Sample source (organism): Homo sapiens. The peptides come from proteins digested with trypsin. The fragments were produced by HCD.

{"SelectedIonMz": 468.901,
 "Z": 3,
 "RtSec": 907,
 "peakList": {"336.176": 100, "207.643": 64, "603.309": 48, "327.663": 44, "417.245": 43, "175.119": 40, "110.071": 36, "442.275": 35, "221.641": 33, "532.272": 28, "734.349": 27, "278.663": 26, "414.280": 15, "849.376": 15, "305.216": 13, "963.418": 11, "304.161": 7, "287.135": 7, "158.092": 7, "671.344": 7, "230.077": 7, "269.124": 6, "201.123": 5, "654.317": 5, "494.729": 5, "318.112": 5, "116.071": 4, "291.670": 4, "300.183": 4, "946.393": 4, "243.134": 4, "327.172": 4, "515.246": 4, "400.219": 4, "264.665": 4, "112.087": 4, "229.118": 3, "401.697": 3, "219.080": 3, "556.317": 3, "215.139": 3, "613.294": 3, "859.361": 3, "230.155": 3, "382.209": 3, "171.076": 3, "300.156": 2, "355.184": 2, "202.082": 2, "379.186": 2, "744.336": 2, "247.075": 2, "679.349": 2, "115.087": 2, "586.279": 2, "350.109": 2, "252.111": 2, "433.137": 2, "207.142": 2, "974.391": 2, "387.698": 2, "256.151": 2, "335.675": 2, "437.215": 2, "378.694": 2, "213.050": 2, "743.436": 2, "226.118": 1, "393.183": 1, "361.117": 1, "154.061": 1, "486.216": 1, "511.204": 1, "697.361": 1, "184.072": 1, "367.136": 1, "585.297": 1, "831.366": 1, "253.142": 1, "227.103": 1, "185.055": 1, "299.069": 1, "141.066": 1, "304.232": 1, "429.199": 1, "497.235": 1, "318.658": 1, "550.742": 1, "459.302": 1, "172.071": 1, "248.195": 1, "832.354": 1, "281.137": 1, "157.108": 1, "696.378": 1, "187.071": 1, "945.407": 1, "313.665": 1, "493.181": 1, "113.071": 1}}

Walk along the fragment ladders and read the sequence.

Precursor m/z 468.901, charge 3+, neutral mass 1403.681 Da.

The y ions, taken from the C-terminus, build up from water plus a proton (19.018):
y1 175.119: +156.101 = R
y2 304.161: +129.042 = E
y3 417.245: +113.084 = L/I
y4 532.272: +115.027 = D
y5 603.309: +71.037 = A
y6 734.349: +131.040 = M
y7 849.376: +115.027 = D
y8 963.418: +114.042 = N
Step from the final y ion to the whole peptide (MH+): 441.27 = H with the terminal +304.21

b ions in order from the N-terminus, measured from a proton (1.007):
b1 442.275: +441.268 = H with the terminal +304.21
b2 556.317: +114.042 = N
b3 671.344: +115.027 = D

Answer: the peptide is (+304.21)-HNDMADLER, with calculated mass 1403.679 Da. The steps do not tell L from I, so the letters chosen there are not shown by the ladders.

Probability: 99%
Peak labels:
110.071  imm(H)
112.087  imm(R-NH3)
157.108  y1-H2O
158.092  y1-NH3
175.119  y1
187.071  int(AD)
201.123  int(DL-CO)
202.082  int(ND-CO)
215.139  int(LE-CO)
219.080  int(DM-CO)
221.641  b1^2
229.118  int(DL)
230.077  int(ND)
243.134  int(LE)
247.075  int(DM)
278.663  b2^2
287.135  y2-NH3
300.156  int(ADL)
304.161  y2
305.216  tag ion
318.112  int(DMA)
327.172  b3-H2O^2
327.663  b3-NH3^2
336.176  b3^2
361.117  int(NDM)
393.183  b4-NH3^2
400.219  y3-NH3
401.697  b4^2
414.280  a1
417.245  y3
429.199  int(ADLE)
433.137  int(DMAD)
437.215  b5^2
442.275  b1
486.216  b6-NH3^2
494.729  b6^2
515.246  y4-NH3
532.272  y4
556.317  b2
585.297  y5-H2O
586.279  y5-NH3
603.309  y5
654.317  b3-NH3
671.344  b3
734.349  y6
831.366  y7-H2O
832.354  y7-NH3
849.376  y7
945.407  y8-H2O
946.393  y8-NH3
963.418  y8